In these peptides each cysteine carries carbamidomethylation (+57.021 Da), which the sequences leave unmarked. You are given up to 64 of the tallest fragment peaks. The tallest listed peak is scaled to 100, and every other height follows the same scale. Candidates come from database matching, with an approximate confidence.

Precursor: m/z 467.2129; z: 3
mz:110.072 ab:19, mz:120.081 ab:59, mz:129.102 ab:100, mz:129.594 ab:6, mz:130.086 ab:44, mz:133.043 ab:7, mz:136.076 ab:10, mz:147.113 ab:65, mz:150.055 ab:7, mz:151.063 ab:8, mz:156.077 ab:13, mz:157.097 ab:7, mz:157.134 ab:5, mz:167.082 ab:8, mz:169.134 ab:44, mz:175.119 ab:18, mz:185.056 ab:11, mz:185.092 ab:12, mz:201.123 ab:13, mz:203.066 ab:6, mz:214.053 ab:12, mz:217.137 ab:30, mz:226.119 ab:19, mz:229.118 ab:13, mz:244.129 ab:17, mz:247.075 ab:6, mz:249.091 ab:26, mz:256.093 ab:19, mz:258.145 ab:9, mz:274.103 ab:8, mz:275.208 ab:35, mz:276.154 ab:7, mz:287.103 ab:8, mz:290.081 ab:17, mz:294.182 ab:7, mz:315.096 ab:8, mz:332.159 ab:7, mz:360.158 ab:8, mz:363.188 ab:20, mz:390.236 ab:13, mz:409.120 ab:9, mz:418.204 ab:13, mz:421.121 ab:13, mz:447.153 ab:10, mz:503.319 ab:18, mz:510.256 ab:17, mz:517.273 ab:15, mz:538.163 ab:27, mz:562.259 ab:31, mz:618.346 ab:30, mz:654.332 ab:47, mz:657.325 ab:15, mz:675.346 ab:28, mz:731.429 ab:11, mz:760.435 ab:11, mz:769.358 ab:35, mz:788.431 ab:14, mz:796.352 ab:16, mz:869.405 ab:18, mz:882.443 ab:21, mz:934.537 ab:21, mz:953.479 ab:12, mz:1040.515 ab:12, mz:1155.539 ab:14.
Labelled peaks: 147.11 is y1, 275.21 is y2, 390.24 is y3, 503.32 is y4, 618.35 is y5, 731.43 is y6, 249.09 is b2, 409.12 is b3, 538.16 is b4, 129.10 is y1-H2O, 130.09 is y1-NH3, 129.59 is y2-NH3^2, 185.09 is b2-CH4SO, 360.16 is int. MLD, 421.12 is int. CEM, 133.04 is C(cam) immonium
Interpretation: TM[+15.9949]CEMLDLDKK
Probability correct: 99%
Mods: oxidation on M2
Calculated monoisotopic mass: 1398.6193 Da
Error: -1.7 ppm
Backbone bonds with an ion: 9 of 10
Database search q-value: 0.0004
Precursor neutral mass: 1398.617 Da

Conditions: Organisms in this study: Spodoptera frugiperda and Trichoplusia ni. Protein cleavage by trypsin. These are deconvoluted peaks, so an ion of higher charge, the precursor included, can appear at its 1+ m/z.